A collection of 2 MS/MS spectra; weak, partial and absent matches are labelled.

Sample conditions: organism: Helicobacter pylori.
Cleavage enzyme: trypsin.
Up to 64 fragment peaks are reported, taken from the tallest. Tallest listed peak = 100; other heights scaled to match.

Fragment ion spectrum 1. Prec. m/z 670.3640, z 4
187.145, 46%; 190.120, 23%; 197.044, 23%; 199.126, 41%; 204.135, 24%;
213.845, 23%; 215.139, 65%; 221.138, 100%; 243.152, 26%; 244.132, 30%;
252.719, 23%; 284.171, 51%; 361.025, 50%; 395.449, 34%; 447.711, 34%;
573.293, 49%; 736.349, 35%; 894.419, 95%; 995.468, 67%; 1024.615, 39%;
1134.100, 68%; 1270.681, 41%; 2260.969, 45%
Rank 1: GIIESLDLLRPIYSLTSAYGHFGR (60%)
Precursor neutral mass: 2677.427 Da
Peak assignments:
187.145, 46% <none>; 190.120, 23% <none>; 197.044, 23% <none>; 199.126, 41% <none>; 204.135, 24% <none>;
213.845, 23% <none>; 215.139, 65% <none>; 221.138, 100% <none>; 243.152, 26% <none>; 244.132, 30% <none>;
252.719, 23% <none>; 284.171, 51% <none>; 361.025, 50% <none>; 395.449, 34% <none>; 447.711, 34% <y8++>;
573.293, 49% <y5>; 736.349, 35% <y6>; 894.419, 95% <y8>; 995.468, 67% <y9>; 1024.615, 39% <none>;
1134.100, 68% <none>; 1270.681, 41% <none>; 2260.969, 45% <none>

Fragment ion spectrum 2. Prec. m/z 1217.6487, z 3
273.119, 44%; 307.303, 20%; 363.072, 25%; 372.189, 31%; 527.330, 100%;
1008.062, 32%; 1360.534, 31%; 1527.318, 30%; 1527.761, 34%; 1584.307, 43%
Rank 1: SANVILFIDEIHTIVGAGASEGGM[Oxidation]DAANILKPALAR (60%)
Precursor neutral mass: 3649.924 Da
Peak assignments:
273.119, 44% <b3>; 307.303, 20% <none>; 363.072, 25% <none>; 372.189, 31% <b4>; 527.330, 100% <y5>;
1008.062, 32% <none>; 1360.534, 31% <none>; 1527.318, 30% <y30++>; 1527.761, 34% <none>; 1584.307, 43% <none>